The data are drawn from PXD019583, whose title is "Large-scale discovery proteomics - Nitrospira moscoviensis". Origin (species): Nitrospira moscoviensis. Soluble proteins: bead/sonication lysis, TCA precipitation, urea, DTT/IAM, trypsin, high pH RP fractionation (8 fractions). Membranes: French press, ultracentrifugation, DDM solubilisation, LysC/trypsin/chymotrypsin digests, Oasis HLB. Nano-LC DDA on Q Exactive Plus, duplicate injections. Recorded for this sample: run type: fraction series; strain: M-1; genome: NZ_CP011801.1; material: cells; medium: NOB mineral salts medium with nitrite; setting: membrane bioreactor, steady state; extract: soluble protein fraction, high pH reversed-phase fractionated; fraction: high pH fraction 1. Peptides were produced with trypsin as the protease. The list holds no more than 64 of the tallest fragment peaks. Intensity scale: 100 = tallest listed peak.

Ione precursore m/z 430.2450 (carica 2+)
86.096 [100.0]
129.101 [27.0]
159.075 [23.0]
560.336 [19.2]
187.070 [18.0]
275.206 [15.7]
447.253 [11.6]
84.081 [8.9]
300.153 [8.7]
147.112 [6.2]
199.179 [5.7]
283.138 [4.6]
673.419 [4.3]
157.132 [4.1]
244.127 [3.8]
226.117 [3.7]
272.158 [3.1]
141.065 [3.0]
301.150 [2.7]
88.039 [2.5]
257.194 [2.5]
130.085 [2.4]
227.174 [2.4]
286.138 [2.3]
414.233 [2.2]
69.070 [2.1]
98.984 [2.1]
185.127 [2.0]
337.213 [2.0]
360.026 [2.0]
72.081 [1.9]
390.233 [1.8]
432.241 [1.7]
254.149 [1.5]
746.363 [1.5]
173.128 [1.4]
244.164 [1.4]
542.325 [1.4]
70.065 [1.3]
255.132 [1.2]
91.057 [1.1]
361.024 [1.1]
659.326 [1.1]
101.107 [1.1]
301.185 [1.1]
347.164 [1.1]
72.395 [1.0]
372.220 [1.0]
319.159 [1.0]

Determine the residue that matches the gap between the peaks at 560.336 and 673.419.
Subtraction gives 113.083, which matches the residue mass of leucine or isoleucine (L/I) (113.084).

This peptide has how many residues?
Residues: 8.

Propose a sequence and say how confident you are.
DAILGN(deam)KK
ID confidence: confident

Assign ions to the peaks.
immonium L/I (86.096), y1-H2O (129.101), a2 (159.075), y5 (560.336), b2 (187.070), y2 (275.206), y4 (447.253), immonium K-NH3 (84.081), b3 (300.153), y1 (147.112), int. IL-CO (199.179), y6 (673.419), int. AI-CO (157.132), int. N(deam)K (244.127), a3 (272.158), int. GN(deam)K (301.150), a1 (88.039), y2-H2O (257.194), y1-NH3 (130.085), int. IL (227.174), int. LGN(deam) (286.138), int. LGN(deam)K (414.233), int. AI (185.127), y6^2 (337.213), y3 (390.233), immonium K (101.107), y3-H2O (372.220)